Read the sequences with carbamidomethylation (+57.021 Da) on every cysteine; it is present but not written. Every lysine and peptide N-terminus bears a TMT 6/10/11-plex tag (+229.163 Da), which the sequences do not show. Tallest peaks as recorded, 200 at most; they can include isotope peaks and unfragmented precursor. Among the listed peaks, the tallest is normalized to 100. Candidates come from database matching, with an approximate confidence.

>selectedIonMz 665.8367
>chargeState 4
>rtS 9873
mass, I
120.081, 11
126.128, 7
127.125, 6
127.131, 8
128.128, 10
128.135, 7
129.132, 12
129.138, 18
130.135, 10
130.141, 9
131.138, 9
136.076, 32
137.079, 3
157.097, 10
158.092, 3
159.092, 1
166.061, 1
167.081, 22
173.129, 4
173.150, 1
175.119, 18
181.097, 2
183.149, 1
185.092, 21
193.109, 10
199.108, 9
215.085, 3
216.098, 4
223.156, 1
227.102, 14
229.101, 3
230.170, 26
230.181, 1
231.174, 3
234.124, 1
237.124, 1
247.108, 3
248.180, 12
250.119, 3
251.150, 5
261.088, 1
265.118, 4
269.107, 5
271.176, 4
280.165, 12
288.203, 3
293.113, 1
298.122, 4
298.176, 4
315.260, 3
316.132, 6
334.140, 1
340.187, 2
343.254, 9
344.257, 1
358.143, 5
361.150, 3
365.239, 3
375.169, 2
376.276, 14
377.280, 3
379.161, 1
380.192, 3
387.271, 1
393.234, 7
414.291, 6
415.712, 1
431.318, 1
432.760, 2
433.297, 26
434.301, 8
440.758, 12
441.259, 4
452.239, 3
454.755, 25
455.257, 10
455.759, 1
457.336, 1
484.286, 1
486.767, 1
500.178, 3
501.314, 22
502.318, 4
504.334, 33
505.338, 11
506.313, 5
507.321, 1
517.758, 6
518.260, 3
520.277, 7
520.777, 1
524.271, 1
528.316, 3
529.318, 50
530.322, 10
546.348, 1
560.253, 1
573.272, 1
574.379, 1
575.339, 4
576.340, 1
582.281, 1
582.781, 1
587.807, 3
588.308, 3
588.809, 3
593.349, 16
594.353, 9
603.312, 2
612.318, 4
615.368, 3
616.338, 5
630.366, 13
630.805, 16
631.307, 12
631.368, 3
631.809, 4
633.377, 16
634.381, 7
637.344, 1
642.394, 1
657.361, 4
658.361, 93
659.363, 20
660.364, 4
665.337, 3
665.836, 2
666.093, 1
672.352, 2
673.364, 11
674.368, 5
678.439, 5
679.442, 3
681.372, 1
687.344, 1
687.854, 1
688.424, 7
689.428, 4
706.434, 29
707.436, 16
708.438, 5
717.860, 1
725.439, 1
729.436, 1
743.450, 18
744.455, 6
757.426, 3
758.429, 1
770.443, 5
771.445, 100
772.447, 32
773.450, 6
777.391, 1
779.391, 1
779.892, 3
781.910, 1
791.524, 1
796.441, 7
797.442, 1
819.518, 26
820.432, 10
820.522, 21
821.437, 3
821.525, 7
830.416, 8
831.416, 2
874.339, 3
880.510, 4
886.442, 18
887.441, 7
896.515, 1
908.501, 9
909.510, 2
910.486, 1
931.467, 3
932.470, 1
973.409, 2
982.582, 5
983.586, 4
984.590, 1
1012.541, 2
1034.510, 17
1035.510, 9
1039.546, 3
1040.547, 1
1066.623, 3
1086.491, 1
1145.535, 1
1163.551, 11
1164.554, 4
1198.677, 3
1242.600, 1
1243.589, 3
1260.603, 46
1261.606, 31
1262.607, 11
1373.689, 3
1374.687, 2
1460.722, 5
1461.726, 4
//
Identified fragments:
120.081	immonium F
126.128	reporter
127.125	reporter
127.131	reporter
128.128	reporter
128.135	reporter
129.132	reporter
129.138	reporter
130.135	reporter
130.141	reporter
131.138	reporter
158.092	y1-NH3
175.119	y1
230.170	whole tag
231.174	whole tag isotope
271.176	y2-NH3
280.165	internal PSL-H2O
288.203	y2
298.122	internal MPS-H2O
298.176	internal PSL
315.260	a1
316.132	internal MPS
340.187	internal LPE
343.254	b1
344.257	b1 isotope
358.143	internal PEM
380.192	internal ELH
387.271	y3
414.291	b2
454.755	b6++
455.257	b6++ isotope
455.759	b6++ 2nd isotope
484.286	y4-NH3
501.314	y4
502.318	y4 isotope
520.277	b7++
520.777	b7++ isotope
524.271	internal PSLPE
529.318	b3
530.322	b3 isotope
603.312	b9-H2O++
612.318	b9++
616.338	y5
630.366	a4
631.368	a4 isotope
658.361	b4
659.363	b4 isotope
660.364	b4 2nd isotope
665.836	p++++
673.364	y6
674.368	y6 isotope
743.450	a5
744.455	a5 isotope
771.445	b5
772.447	b5 isotope
773.450	b5 2nd isotope
781.910	b12++
820.432	y7
821.437	y7 isotope
880.510	a6
887.441	p+++
908.501	b6
909.510	b6 isotope
1034.510	y9-CH4SO
1035.510	y9-CH4SO isotope
1039.546	b7
1040.547	b7 isotope
1163.551	y10-CH4SO
1164.554	y10-CH4SO isotope
1260.603	y11-CH4SO
1261.606	y11-CH4SO isotope
1262.607	y11-CH4SO 2nd isotope
1373.689	y12-CH4SO
1374.687	y12-CH4SO isotope
1460.722	y13-CH4SO
1461.726	y13-CH4SO isotope
Putative peptide: LADELHMPSLPEMM[+15.9949]FGDNVLR [low]; or LADELHMPSLPEM[+15.9949]MFGDNVLR [low]
Same sequence; the site is what is uncertain.
From protein: TIP41-like protein (TIPRL, O75663)
Location: 36-56
Taxon: Homo sapiens
Precursor neutral mass: 2659.318 Da
Further peaks fit a co-eluting peptide: YISLIYTNYEAGK (3+), giving y1 376.276, y2 433.297, y3 504.334, b3 593.349, y4 633.377, b4 706.434, y5 796.441, b5 819.518, y6 910.486, b6 982.582

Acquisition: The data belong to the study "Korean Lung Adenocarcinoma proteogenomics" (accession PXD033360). The sample analysed here came from Homo sapiens. The sample: material: lung tissue; clinical group: never-smoker lung adenocarcinoma without EGFR or ALK alteration; extract: tryptic peptides, high-pH reversed-phase fraction, global proteome; fraction: 21. Peptides were generated by digestion with trypsin. MS instrument: Q Exactive | fragmentation: HCD.